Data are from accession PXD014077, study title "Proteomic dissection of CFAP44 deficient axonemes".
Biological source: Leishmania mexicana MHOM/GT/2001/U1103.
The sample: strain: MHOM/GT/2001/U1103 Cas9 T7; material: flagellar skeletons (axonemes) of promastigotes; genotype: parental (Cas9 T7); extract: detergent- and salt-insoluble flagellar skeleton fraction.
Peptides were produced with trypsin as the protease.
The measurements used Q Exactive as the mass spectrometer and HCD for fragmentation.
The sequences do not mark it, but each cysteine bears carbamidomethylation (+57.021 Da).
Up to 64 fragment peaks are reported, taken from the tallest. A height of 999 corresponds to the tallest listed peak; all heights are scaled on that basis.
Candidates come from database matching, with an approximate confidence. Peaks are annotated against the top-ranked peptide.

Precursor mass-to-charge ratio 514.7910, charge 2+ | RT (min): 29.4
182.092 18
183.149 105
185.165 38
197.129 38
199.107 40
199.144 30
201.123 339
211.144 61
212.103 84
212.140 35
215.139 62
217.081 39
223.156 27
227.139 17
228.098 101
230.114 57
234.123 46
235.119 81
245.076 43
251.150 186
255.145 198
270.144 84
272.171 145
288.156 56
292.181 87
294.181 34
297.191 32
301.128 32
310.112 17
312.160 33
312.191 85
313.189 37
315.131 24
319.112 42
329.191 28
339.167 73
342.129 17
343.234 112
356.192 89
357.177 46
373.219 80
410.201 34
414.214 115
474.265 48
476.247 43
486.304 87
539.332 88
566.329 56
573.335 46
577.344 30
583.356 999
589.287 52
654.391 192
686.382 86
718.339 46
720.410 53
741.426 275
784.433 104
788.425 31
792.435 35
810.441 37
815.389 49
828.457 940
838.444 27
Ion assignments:
int PI-28	183.149
int IT-18	197.129
int TP	199.107
b2	201.123
int PI	211.144
int IT	215.139
y2-17	255.145
b3-18	270.144
y2	272.171
b3	288.156
y5^2	292.181
int PIT-18	294.181
int PIT	312.191
y3-17	356.192
b4-18	357.177
y3	373.219
y4	486.304
y5-17	566.329
y5	583.356
y6	654.391
y7	741.426
y8-18	810.441
y8	828.457
Best hit: SLSSAPITPR (prob. 99%)
Calculated monoisotopic mass: 1027.5662 Da; Backbone bonds with an ion: 7 of 9; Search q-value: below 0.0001; Species: Leishmania mexicana; Residues the ladder does not order: S1-L2, P9-R10